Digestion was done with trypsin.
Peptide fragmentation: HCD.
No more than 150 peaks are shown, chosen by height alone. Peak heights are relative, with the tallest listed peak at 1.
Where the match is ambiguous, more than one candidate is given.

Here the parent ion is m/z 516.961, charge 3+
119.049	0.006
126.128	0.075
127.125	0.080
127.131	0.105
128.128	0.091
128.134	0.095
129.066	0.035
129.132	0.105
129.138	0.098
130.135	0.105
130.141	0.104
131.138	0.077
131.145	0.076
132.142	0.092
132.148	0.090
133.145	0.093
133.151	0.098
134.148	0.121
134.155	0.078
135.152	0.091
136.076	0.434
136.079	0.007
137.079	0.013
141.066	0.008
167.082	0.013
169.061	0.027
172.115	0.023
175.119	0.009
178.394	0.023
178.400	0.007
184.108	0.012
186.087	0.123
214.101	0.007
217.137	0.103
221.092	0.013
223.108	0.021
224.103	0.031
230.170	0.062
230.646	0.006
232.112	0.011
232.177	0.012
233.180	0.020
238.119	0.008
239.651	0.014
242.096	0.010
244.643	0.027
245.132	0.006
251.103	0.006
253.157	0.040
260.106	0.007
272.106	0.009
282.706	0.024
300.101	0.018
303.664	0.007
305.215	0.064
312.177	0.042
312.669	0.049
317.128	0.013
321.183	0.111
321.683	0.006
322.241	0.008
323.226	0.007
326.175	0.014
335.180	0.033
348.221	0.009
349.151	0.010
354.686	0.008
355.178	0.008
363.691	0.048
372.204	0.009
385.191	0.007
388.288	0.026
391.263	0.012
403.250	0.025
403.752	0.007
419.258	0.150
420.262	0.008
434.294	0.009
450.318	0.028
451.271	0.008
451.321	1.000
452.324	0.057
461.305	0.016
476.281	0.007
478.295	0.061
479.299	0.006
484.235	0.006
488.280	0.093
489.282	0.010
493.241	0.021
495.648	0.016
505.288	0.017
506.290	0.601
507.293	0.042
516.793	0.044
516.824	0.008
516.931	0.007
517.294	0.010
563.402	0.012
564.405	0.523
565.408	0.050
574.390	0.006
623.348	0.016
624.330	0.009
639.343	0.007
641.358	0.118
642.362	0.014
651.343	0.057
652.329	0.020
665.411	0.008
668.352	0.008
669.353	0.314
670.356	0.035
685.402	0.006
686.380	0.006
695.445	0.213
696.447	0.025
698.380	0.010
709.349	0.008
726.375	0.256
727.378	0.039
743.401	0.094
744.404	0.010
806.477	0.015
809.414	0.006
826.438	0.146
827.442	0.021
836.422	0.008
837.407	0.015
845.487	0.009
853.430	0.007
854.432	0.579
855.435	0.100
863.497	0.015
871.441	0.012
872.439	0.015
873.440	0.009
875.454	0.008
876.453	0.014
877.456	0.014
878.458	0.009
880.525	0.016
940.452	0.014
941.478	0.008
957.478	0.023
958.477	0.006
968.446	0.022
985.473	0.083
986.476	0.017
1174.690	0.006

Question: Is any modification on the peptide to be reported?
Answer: Yes, this peptide carries a TMTpro tag on the N-terminus and a TMTpro tag on K8.

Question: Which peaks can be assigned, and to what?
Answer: y1 at 451.321 | y2 at 564.405 | y2++ at 282.706 | y3 at 695.445 | y5 at 880.525 | b1 at 419.258 | b2 at 506.290 | b3 at 669.353 | b4 at 726.375 | b5 at 854.432 | b6 at 985.473 | y1-NH3 at 434.294 | y4-NH3 at 806.477 | y5-NH3 at 863.497 | b2-H2O at 488.280 | b3-H2O at 651.343 | b3-NH3 at 652.329 | b4-NH3 at 709.349 | b5-H2O at 836.422 | b5-NH3 at 837.407 | b6-NH3 at 968.446 | a1 at 391.263 | a2 at 478.295 | a3 at 641.358 | a4 at 698.380 | a5 at 826.438 | a6 at 957.478 | internal-GQ at 186.087 | internal-MI-CO at 217.137 | internal-YG at 221.092 | internal-SY-CO at 223.108 | internal-QM-CO at 232.112 | internal-MI at 245.132 | internal-SY at 251.103 | internal-QM at 260.106 | internal-GQM at 317.128 | internal-YGQ at 349.151 | imm(Y) at 136.076 | tag ion at 305.215 | reporter at 126.128 | reporter at 127.125 | reporter at 127.131 | reporter at 128.128 | reporter at 128.134 | reporter at 129.132 | reporter at 129.138 | reporter at 130.135 | reporter at 130.141 | reporter at 131.138 | reporter at 131.145 | reporter at 132.142 | reporter at 132.148 | reporter at 133.145 | reporter at 133.151 | reporter at 134.148 | reporter at 134.155 | reporter at 135.152 | imm(Y) M+1 at 137.079 | b1 M+1 at 420.262 | y1 M+1 at 452.324 | a2 M+1 at 479.299 | b2-H2O M+1 at 489.282 | b2 M+1 at 507.293 | y2 M+1 at 565.408 | a3 M+1 at 642.362 | b3 M+1 at 670.356 | y3 M+1 at 696.447 | b4 M+1 at 727.378 | a5 M+1 at 827.442 | b5 M+1 at 855.435 | a6 M+1 at 958.477 | b6 M+1 at 986.476

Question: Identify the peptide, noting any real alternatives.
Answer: [+304.2071]-NSYGQMIK[+304.2071] (near certain, 99%)

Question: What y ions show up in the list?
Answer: y1, y2, y3 and y5.

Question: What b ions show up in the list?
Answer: b1, b2, b3, b4, b5 and b6.